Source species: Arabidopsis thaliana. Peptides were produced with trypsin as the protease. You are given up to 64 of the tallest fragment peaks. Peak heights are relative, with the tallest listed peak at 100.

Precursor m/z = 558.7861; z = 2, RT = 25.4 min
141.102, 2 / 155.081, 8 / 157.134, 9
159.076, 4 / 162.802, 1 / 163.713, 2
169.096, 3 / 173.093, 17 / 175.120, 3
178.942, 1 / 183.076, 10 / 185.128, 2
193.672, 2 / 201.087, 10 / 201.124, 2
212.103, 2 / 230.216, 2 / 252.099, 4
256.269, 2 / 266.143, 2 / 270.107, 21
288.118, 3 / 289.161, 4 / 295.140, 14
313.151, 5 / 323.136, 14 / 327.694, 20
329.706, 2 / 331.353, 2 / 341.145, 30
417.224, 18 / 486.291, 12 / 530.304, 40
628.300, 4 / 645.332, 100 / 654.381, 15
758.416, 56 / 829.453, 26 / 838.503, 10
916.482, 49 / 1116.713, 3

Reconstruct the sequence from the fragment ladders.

At charge 2+, a precursor m/z of 558.7861 gives a neutral mass of 1115.558 Da.

Take water plus a proton (19.018) as the start and read the y series from the C-terminus:
y1 175.120: +156.102 = R
y2 289.161: +114.041 = N
y3 417.224: +128.063 = Q
y4 530.304: +113.080 = L/I
y5 645.332: +115.028 = D
y6 758.416: +113.084 = L/I
y7 829.453: +71.037 = A
y8 916.482: +87.029 = S
From the last y ion to the whole peptide (MH+): 200.08 = a mass that would fit A + E

b-ion series, N-terminus onward, starting at 1.007 (a proton):
b2 201.087: +200.080 = a mass that would fit A + E, or C + P
b3 288.118: +87.031 = S

Combined: <200.080>SALDLQNR. These steps give only the mass of each gap. L stands for leucine or isoleucine, which have the same mass.

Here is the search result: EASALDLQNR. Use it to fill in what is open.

EA accounts for the 200.080 gap (calc. 200.080).
The peptide's calculated mass is 1115.557 Da.

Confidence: 0.99
Fragment assignments: 157.13 is int AL-CO, 159.08 is int AS, 173.09 is a2, 175.12 is y1, 183.08 is b2-H2O, 185.13 is int AL, 201.09 is b2, 270.11 is b3-H2O, 288.12 is b3, 289.16 is y2, 341.15 is b4-H2O, 417.22 is y3, 530.30 is y4, 628.30 is y5-NH3, 645.33 is y5, 758.42 is y6, 829.45 is y7, 916.48 is y8